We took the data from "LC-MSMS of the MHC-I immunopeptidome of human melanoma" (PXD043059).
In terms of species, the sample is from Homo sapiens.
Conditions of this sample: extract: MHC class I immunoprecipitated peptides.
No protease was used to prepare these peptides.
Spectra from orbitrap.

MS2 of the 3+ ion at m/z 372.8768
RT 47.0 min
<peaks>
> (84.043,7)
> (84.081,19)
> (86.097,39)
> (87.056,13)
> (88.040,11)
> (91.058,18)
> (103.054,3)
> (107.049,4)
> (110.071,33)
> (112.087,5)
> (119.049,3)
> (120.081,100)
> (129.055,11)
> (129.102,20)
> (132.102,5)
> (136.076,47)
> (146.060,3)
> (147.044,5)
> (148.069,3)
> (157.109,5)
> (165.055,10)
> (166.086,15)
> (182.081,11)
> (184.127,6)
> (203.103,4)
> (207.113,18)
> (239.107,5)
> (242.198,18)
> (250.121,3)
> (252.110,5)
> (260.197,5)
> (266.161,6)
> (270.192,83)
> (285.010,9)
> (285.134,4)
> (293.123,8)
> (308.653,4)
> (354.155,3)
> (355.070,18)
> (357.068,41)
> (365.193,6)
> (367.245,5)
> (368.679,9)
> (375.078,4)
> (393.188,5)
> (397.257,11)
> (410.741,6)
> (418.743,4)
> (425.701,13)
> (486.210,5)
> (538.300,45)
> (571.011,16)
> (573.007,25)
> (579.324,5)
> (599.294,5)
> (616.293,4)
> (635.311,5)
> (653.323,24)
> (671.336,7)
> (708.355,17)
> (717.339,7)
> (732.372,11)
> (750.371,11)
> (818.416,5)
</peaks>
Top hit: RLPPDTRVY
Confidence in the match: confident
Modifications: none | Formula: C50H81N15O14 | Monoisotopic mass: 1115.6087 Da | Explained intensity: 37% | Cleavages seen: 6 of 8 | Protein match: Hydroxyacylglutathione hydrolase, mitochondrial (HAGH, Q16775) | Protein's organism: Homo sapiens | Neutral mass: 1115.609 Da
Peak identities: 86.097 is imm(L/I), 88.040 is imm(D), 112.087 is imm(R-NH3), 136.076 is imm(Y), 182.081 is y1, 184.127 is b3^2, 242.198 is a2, 270.192 is b2, 367.245 is b3, 418.743 is b7^2, 538.300 is y4, 579.324 is b5, 635.311 is y5-H2O, 653.323 is y5, 732.372 is y6-H2O, 750.371 is y6